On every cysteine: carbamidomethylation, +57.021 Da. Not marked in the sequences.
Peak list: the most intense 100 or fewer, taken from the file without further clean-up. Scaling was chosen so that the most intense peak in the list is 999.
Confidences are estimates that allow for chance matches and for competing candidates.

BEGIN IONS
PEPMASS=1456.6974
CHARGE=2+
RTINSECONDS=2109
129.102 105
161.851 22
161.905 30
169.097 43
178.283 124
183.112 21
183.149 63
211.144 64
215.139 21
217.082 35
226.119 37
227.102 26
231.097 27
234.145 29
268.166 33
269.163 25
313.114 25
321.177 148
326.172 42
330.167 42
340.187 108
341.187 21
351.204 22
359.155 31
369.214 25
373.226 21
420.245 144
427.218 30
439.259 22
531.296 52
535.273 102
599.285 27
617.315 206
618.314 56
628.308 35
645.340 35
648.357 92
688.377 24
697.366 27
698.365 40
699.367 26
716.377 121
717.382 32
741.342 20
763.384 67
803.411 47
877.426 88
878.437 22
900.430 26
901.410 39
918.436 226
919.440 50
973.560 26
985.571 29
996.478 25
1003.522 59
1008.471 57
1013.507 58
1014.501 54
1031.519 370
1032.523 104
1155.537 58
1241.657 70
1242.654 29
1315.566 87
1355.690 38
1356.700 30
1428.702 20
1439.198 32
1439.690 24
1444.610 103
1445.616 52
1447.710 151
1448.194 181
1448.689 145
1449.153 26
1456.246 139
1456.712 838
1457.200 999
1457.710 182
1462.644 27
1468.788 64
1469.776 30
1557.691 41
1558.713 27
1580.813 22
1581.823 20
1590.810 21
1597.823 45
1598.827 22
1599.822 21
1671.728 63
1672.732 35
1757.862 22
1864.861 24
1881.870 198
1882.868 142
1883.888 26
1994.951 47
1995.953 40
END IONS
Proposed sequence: KLMSANASDLPLNIECFMNDLDVSSK
Probability correct: 99%
Chemical formula: C123H202N32O43S3; Bonds covered: 20 of 25; Protein's organism: Mus musculus; Precursor neutral mass: 2911.380 Da
Explained peaks: 234.145 = y2, 321.177 = y3, 420.245 = y4, 535.273 = y5, 648.357 = y6, 763.384 = y7, 877.426 = y8, 1008.471 = y9, 1155.537 = y10, 1315.566 = y11, 1444.610 = y12, 1557.691 = y13, 1671.728 = y14, 1881.870 = y16, 1994.951 = y17, 373.226 = b3, 531.296 = b5, 645.340 = b6, 716.377 = b7, 803.411 = b8, 918.436 = b9, 1031.519 = b10, 1241.657 = b12, 1355.690 = b13, 1468.788 = b14, 1597.823 = b15, 1757.862 = b16, 129.102 = y1-18, 1864.861 = y16-17, 628.308 = b6-17, 698.365 = b7-18, 900.430 = b9-18, 901.410 = b9-17, 1013.507 = b10-18, 1580.813 = b15-17, 688.377 = a7, 1003.522 = a10, 1448.194 = p-17^2, 183.149 = int. LP-28, 211.144 = int. LP, 326.172 = int. DLP, 439.259 = int. DLPL, 699.367 = b7-18+i, 717.382 = b7+i, 878.437 = y8+i, 919.440 = b9+i, 1014.501 = b10-18+i, 1032.523 = b10+i, 1242.654 = b12+i, 1356.700 = b13+i, 1445.616 = y12+i, 1448.689 = p-17^2+i, 1581.823 = b15-17+i, 1598.827 = b15+i, 1599.822 = b15+2i, 1672.732 = y14+i, 1882.868 = y16+i, 1995.953 = y17+i

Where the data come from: Origin (species): Mus musculus. The sample: material: chromatoid body from testis; genotype: Smg6 germ-cell conditional knockout (Ngn3-Cre); extract: DDX4 immunoprecipitation (chromatoid body isolation). Protease: trypsin. Spectra from LTQ Orbitrap Elite, fragmentation method HCD.